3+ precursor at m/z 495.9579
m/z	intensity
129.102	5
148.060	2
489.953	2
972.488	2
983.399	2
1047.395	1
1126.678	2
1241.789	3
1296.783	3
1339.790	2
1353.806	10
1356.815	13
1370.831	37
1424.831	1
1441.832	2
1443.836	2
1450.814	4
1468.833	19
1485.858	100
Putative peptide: DGGIIRRTKRKGE
Certainty: 0.60
Neutral mass: 1484.852 Da
Fragment matches: 148.060 = y1 +E; 1370.831 = y12; 1126.678 = y9-NH3; 1296.783 = y11-NH3; 1353.806 = y12-NH3; 489.953 = p-H2O+++; 1485.858 = p

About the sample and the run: Sample: Homo sapiens. The study maps phosphorylation sites on recombinant human Sgk3 kinase purified from two expression hosts, insect Sf9 cells and human HEK 293T cells, to check stimulation loop, turn motif and hydrophobic motif phosphorylation. Each purified protein was digested with GluC and analysed by LC-MS/MS. Proteins were subjected to digestion with Glu-C. Data acquired on Q Exactive. These are deconvoluted peaks, so an ion of higher charge, the precursor included, can appear at its 1+ m/z.